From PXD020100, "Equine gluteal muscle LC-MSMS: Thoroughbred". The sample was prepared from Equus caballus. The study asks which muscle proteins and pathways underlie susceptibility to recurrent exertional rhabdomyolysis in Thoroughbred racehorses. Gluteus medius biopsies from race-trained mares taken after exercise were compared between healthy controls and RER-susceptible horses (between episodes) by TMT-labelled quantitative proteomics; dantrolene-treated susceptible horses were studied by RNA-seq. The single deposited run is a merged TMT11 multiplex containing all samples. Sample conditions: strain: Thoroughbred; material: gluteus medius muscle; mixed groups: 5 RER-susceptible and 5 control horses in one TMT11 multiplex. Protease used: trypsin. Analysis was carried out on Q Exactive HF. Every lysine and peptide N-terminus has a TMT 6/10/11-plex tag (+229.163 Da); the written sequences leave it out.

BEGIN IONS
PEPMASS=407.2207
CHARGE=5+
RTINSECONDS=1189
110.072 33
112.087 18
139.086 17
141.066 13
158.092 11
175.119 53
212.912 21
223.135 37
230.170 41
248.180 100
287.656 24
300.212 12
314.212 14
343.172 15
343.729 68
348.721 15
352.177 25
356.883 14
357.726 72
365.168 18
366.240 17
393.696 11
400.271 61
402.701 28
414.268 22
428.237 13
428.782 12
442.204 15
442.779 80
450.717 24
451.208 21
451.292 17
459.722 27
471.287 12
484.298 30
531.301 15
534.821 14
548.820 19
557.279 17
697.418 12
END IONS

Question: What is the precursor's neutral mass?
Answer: 2031.067 Da, calculated as (m/z − 1.00728) × 5.

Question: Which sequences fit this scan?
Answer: RLQSIGTENTEENRR (firm, 99%)

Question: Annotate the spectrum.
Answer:
| m/z | ion |
|---|---|
| 112.087 | immonium R-NH3 |
| 158.092 | y1-NH3 |
| 175.119 | y1 |
| 223.135 | y3++ |
| 230.170 | intact tag |
| 287.656 | y4++ |
| 314.212 | b3++ |
| 343.172 | y5-H2O++ |
| 348.721 | b4-H2O++ |
| 352.177 | y5++ |
| 357.726 | b4++ |
| 393.696 | y6-H2O++ |
| 402.701 | y6++ |
| 414.268 | b5++ |
| 428.237 | y3-NH3 |
| 442.779 | b6++ |
| 450.717 | y7-H2O++ |
| 451.208 | y7-NH3++ |
| 459.722 | y7++ |
| 484.298 | b7-H2O++ |
| 548.820 | b8-H2O++ |
| 557.279 | y4-NH3 |
| 697.418 | b4-NH3 |

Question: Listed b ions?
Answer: b3, b4, b5 and b6.

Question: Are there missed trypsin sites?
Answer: 2 found, after R1 and R14.

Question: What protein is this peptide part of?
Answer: Fructose-bisphosphate aldolase (ALDOA, A0A3Q2L254), residues 87 to 101.